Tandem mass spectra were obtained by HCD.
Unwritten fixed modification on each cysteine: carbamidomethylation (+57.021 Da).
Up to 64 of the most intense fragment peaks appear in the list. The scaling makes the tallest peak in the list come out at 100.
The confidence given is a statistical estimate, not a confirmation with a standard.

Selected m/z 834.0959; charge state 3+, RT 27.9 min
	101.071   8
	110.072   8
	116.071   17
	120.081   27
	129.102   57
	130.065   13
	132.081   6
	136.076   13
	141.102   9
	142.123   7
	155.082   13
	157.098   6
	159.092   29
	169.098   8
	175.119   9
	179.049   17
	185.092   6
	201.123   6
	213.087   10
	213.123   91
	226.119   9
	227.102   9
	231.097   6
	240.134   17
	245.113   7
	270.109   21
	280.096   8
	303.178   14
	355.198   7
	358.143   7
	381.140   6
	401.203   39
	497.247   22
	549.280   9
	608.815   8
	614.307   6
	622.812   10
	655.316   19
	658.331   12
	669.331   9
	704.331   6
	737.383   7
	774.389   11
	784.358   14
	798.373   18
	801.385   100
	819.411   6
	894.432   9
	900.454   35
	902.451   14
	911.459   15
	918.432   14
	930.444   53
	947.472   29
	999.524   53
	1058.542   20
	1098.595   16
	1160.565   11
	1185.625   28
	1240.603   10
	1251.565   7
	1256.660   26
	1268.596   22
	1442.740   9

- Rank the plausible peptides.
  #1 RPAGDGTFQKWASVVVPSGQEQR: very strong, 99%

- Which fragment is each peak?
  101.071	immonium Q
120.081	immonium F
141.102	internal PA-CO
157.098	internal PS-CO
159.092	immonium W
169.098	internal PA
175.119	y1
185.092	internal PS
226.119	internal PAG
303.178	y2
497.247	b5
622.812	b11(2+)
655.316	b7
658.331	b12(2+)
704.331	y6
801.385	y7
900.454	y8
902.451	a9
930.444	b9
999.524	y9
1058.542	b10
1098.595	y10
1185.625	y11
1256.660	y12
1442.740	y13

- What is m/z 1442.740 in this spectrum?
  The signal at m/z 1442.740 is annotated y13: the last 13 residues (WASVVVPSGQEQR), charge 1+.

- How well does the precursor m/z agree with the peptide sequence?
  theoretical_mz=834.0946; error=+1.6 ppm.